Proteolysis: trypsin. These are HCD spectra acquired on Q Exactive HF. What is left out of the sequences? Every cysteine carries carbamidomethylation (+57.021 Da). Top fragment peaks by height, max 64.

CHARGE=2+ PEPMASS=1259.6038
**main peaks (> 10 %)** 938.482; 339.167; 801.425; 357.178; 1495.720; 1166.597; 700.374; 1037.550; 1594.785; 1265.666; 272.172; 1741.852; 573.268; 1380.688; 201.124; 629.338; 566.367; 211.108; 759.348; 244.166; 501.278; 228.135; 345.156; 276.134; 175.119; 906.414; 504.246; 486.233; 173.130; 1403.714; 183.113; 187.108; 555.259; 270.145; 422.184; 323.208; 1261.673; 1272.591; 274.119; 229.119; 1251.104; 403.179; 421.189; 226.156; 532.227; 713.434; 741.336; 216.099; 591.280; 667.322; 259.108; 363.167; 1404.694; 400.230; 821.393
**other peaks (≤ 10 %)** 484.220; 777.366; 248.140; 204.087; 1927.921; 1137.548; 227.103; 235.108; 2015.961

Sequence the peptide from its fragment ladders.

Given a precursor m/z of 1259.6038 and a charge of 2+, the neutral mass equals 2517.193 Da.

y series from the C-terminal end, starting value H2O + H+ (19.018):
y1 175.119: +156.101 = R
y2 272.172: +97.053 = P
y3 400.230: +128.058 = Q
y4 501.278: +101.048 = T
y5 629.338: +128.060 = Q
y6 700.374: +71.036 = A
y7 801.425: +101.051 = T
y8 938.482: +137.057 = H
y9 1037.550: +99.068 = V
y10 1166.597: +129.047 = E
y11 1265.666: +99.069 = V
y12 1380.688: +115.022 = D
y13 1495.720: +115.032 = D
y14 1594.785: +99.065 = V
y15 1741.852: +147.067 = F
y16 1927.921: +186.069 = W
MH+ exceeds the last y ion by 590.28, corresponding to a gap, not read here

b series, read from the N-terminus, starting from a proton (1.007):
b2 229.119: +228.112 = possibly D + L/I, or E + V, or M + P (order not shown)
b3 357.178: +128.059 = Q
b4 504.246: +147.068 = F
b5 591.280: +87.034 = S

What the steps support is <gap 228.112>QFSWFVDDVEVHTAQTQPR; they leave the rest open.

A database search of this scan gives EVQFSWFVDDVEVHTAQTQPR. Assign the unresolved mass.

228.112 = EV (calculated 228.111)
Total: 2517.192 Da calculated, 2517.193 Da from the precursor.

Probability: 0.99
Assigned peaks:
y1	175.119
y2	272.172
y3	400.230
y4	501.278
y5	629.338
y6	700.374
y7	801.425
y8	938.482
y9	1037.550
y10	1166.597
y11	1265.666
y12	1380.688
y13	1495.720
y14	1594.785
y15	1741.852
y16	1927.921
b2	229.119
b3	357.178
b4	504.246
b5	591.280
b2-H2O	211.108
b3-H2O	339.167
b4-H2O	486.233
b5-H2O	573.268
b6-H2O	759.348
b7-H2O	906.414
a2	201.124
prec-NH3 2+	1251.104
int. VQ	228.135
int. FS	235.108
int. QF-CO	248.140
int. SW	274.119
int. QF	276.134
int. QFS-H2O	345.156
int. QFS	363.167
int. FSW-H2O	403.179
int. FSW	421.189